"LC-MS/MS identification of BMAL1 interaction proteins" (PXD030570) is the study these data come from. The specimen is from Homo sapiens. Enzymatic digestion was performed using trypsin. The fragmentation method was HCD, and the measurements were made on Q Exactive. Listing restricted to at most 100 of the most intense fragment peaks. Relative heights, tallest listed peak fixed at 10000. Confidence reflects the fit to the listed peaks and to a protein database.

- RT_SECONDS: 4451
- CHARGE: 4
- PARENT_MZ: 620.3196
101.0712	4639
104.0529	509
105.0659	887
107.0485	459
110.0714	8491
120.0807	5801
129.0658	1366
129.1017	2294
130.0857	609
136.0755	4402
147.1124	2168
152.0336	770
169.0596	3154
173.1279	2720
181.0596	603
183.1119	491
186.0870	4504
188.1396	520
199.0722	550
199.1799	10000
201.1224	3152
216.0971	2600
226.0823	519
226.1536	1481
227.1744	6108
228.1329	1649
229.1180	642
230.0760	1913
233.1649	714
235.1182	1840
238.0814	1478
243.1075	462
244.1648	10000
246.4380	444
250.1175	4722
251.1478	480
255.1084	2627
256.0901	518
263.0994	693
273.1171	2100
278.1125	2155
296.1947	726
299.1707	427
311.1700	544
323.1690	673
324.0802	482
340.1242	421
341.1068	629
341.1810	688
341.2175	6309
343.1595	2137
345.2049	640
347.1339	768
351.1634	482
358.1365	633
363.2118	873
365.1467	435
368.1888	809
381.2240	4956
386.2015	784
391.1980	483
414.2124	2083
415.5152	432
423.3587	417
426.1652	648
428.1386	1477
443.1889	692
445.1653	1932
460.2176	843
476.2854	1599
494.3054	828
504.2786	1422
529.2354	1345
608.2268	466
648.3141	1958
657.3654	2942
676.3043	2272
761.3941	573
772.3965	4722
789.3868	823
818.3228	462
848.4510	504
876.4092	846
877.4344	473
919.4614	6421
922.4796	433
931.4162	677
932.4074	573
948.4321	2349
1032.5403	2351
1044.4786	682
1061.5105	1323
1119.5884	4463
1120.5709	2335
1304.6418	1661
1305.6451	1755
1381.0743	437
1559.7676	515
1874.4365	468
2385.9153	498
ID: ILNYSQNDLIGQSLFDYLHPK
Chance of being right: 99%
Chemical formula: C114H172N28O34
Monoisotopic mass: 2477.2591 Da
Precursor error: -3.9 ppm
Share of listed intensity explained: 80%
Bonds covered: 15 of 20
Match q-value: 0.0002
Protein: Basic helix-loop-helix ARNT-like protein 1 (BMAL1, O00327)
Position in protein: 179-199
Organism: Homo sapiens
Measured neutral mass: 2477.249 Da
Interpreted peaks:
* 147.1124 = y1
* 244.1648 = y2
* 381.2240 = y3
* 494.3054 = y4
* 657.3654 = y5
* 772.3965 = y6
* 919.4614 = y7
* 1032.5403 = y8
* 1119.5884 = y9
* 1304.6418 = y11
* 227.1744 = b2
* 341.2175 = b3
* 504.2786 = b4
* 948.4321 = b8
* 1061.5105 = b9
* 1559.7676 = b14
* 129.1017 = y1-H2O
* 130.0857 = y1-NH3
* 226.1536 = y2-H2O
* 363.2118 = y3-H2O
* 931.4162 = b8-NH3
* 1044.4786 = b9-NH3
* 199.1799 = a2
* 476.2854 = a4
* 173.1279 = int SL-CO
* 183.1119 = int SL-H2O
* 186.0870 = int GQ
* 201.1224 = int SL
* 216.0971 = int SQ
* 228.1329 = int LN
* 229.1180 = int DL
* 230.0760 = int ND
* 235.1182 = int HP
* 243.1075 = int QN
* 250.1175 = int NY-CO
* 251.1478 = int LH
* 255.1084 = int GQS-H2O
* 263.0994 = int FD
* 273.1171 = int GQS
* 278.1125 = int NY
* 299.1707 = int IGQ
* 343.1595 = int NDL
* 358.1365 = int QND
* 386.2015 = int IGQS
* 391.1980 = int LNY
* 414.2124 = int YLH
* 426.1652 = int FDY
* 445.1653 = int SQND
* 529.2354 = int DYLH
* 101.0712 = imm(Q)
* 110.0714 = imm(H)
* 120.0807 = imm(F)
* 136.0755 = imm(Y)
* 1305.6451 = y11 iso1